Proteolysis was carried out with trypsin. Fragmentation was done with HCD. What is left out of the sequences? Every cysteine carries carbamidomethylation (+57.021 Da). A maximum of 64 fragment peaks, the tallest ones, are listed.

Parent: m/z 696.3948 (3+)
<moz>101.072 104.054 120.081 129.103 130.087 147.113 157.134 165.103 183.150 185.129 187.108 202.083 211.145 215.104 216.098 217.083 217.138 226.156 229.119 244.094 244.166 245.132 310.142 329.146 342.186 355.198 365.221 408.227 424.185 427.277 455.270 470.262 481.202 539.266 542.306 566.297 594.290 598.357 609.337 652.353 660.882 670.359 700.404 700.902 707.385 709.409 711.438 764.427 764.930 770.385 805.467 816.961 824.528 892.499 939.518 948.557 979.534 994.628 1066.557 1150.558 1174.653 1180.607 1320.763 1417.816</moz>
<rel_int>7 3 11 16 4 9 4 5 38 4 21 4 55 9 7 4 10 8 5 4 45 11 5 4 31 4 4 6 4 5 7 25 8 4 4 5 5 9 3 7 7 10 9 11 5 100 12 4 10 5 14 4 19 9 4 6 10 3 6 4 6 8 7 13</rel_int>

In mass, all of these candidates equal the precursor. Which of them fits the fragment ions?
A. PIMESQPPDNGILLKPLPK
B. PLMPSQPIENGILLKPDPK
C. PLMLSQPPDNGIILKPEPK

C fits best.

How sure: very high
Peak identities:
imm. Q	101.072
imm. M	104.054
y1-H2O	129.103
y1-NH3	130.087
y1	147.113
a2	183.150
y3(2+)	187.108
b2	211.145
int SQ	216.098
int LM-CO	217.138
y2-H2O	226.156
y2	244.166
int LM	245.132
int PPD	310.142
b3	342.186
y3-H2O	355.198
int PPDN	424.185
a4	427.277
b4	455.270
y4	470.262
b5	542.306
int PPDNGI	594.290
y5	598.357
b6-H2O	652.353
y12(2+)	660.882
b6	670.359
y13-H2O(2+)	700.404
y13-NH3(2+)	700.902
y13(2+)	709.409
y6	711.438
y14-H2O(2+)	764.427
y14-NH3(2+)	764.930
y15(2+)	816.961
y7	824.528
y9	994.628
b11	1150.558
y12	1320.763
y13	1417.816